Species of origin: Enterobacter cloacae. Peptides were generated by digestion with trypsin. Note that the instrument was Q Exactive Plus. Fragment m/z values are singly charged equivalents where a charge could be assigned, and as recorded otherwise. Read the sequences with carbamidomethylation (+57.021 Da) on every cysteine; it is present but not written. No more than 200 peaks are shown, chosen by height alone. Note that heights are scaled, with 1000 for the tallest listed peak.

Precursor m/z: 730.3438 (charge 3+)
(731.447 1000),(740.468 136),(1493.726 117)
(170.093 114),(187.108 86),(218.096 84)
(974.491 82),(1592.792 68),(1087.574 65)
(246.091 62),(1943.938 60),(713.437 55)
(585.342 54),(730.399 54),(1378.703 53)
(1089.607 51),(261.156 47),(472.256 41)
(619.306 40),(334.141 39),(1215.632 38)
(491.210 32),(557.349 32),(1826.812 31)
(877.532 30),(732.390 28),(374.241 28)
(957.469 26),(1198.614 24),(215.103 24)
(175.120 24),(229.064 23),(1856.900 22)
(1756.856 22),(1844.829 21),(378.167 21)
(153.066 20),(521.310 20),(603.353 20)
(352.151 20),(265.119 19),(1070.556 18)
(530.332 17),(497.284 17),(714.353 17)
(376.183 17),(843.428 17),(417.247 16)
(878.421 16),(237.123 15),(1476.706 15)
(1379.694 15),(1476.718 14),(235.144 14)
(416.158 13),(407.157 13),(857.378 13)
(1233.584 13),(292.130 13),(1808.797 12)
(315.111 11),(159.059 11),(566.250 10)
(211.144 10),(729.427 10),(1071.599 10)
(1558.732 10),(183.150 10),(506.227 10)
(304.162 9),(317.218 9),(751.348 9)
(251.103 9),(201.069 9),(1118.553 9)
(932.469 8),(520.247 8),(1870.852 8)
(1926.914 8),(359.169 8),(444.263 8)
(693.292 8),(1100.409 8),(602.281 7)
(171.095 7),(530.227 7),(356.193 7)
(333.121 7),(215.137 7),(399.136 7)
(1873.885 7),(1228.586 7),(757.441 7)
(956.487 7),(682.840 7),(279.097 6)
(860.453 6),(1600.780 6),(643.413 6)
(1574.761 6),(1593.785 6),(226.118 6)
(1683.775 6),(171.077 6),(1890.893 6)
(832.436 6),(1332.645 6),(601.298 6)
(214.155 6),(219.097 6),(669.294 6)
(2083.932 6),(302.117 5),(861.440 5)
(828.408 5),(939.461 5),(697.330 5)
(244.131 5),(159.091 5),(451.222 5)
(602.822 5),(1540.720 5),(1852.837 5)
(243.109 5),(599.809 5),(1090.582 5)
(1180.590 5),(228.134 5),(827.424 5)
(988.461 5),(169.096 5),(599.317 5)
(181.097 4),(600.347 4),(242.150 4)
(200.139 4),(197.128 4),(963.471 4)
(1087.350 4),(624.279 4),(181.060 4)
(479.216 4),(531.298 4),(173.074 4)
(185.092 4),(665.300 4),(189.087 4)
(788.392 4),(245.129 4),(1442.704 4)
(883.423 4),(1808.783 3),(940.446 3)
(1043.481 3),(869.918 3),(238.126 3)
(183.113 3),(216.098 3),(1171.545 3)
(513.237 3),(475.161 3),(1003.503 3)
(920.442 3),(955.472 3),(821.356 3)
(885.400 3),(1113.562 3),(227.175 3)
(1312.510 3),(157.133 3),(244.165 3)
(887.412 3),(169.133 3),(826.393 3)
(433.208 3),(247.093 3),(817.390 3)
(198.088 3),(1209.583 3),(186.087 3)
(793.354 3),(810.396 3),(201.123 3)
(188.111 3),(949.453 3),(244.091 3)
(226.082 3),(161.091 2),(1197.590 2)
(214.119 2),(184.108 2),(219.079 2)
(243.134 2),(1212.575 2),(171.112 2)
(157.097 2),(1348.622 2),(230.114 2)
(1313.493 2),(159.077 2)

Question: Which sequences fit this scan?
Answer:
1. NMSTYVDYQINQLKDDNK (confident)

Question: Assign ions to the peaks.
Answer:
int(ST-CO): 161.091
int(ST-H2O): 171.077
int(VD-CO): 187.108
int(VD-CO) M+1: 188.111
int(ST): 189.087
int(IN-CO): 200.139
int(MS-H2O): 201.069
int(QI-CO): 214.155
int(VD): 215.103
a2: 218.096
int(MS): 219.079
a2 M+1: 219.097
int(IN): 228.134
b2-NH3: 229.064
int(TY-CO): 237.123
int(TY-CO) M+1: 238.126
int(QI): 242.150
int(NQ): 243.109
y2-NH3: 244.131
b2: 246.091
b2 M+1: 247.093
int(DY-CO): 251.103
y2: 261.156
int(TY): 265.119
int(DY): 279.097
int(YQ): 292.130
b3-H2O: 315.111
b3: 333.121
int(STY-H2O): 334.141
int(STY): 352.151
int(QIN): 356.193
y3: 376.183
int(YVD): 378.167
int(DYQ): 407.157
b4-H2O: 416.158
int(STYV): 451.222
int(TYVD): 479.216
y4: 491.210
int(VDYQ): 506.227
y10-H2O++: 599.317
y10-NH3++: 599.809
y5-H2O: 601.298
y5-NH3: 602.281
y5: 619.306
y6: 732.390
y13-NH3++: 788.392
y7-NH3: 843.428
y7: 860.453
y14-NH3++: 869.918
y15-NH3++: 920.442
y8-H2O: 956.487
y8-NH3: 957.469
y16-H2O++: 963.471
y8: 974.491
y9-NH3: 1070.556
y9: 1087.574
y10-NH3: 1198.614
y10: 1215.632
y11: 1378.703
y12-NH3: 1476.706
y12: 1493.726
y13: 1592.792
y13 M+1: 1593.785
y15: 1856.900
y16-NH3: 1926.914
y16: 1943.938

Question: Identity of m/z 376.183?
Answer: The peak at m/z 376.183 comes from y3, that is, the last 3 residues (DNK), charge 1+.